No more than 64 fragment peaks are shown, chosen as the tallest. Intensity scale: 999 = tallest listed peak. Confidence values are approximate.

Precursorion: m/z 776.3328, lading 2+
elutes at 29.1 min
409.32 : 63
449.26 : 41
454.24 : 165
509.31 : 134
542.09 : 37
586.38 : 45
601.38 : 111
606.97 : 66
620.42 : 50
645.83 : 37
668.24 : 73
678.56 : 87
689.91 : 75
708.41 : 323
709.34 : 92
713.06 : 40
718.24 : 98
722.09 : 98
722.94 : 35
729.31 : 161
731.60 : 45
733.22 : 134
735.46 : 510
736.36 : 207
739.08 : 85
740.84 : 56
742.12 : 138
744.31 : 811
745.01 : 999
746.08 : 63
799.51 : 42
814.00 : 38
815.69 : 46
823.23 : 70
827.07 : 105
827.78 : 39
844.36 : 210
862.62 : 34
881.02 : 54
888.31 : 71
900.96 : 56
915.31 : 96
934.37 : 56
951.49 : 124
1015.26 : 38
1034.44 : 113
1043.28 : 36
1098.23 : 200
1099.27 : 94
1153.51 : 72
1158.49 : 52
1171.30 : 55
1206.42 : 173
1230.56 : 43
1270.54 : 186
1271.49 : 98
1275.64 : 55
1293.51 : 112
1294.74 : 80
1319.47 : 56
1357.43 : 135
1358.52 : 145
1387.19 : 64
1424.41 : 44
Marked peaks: 454.24 b4; 509.31 y5; 601.38 b5; 708.41 y7; 709.34 y7 iso1; 729.31 b7; 844.36 b8; 915.31 b9; 934.37 y10-17; 951.49 y10; 1153.51 b12-18; 1270.54 y13; 1271.49 y13 iso1
Putative peptide: [+57.0215]-HSGDFGADAQGAM[+15.9949]SK
How sure: 0.60
Lower-ranked matches: H[+57.0215]SGDFGADAQGAM[+15.9949]SK (confidence 0.30)
Same sequence; the site is what is uncertain.
Precursor neutral mass: 1550.651 Da

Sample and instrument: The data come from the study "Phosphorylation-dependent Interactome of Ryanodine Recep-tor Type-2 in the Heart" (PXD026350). Sample from Mus musculus. Experimental condition: material: heart ventricle lysate. Enzymatic digestion was performed using trypsin. The spectra come from LTQ Orbitrap Discovery, and fragmentation was by CID. Fragment masses are of low resolution, good to about 0.5 m/z.